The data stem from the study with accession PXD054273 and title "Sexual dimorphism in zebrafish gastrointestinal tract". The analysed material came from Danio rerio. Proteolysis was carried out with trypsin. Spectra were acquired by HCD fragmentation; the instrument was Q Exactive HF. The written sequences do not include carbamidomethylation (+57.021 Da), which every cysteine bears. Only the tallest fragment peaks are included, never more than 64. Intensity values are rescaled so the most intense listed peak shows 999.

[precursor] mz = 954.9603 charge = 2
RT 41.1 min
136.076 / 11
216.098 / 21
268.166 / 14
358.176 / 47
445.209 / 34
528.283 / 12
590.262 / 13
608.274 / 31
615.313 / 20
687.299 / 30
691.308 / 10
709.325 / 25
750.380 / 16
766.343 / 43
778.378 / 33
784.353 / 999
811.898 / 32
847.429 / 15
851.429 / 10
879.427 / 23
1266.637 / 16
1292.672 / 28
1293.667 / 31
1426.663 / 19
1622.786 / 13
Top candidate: SQAPVCGGQLTNTYGDIK [60%]
Measured neutral mass: 1907.906 Da
Interpreted peaks: {"811.898": "y15++", "216.098": "b2", "1426.663": "y13", "1266.637": "y12", "1622.786": "y15", "136.076": "imm(Y)"}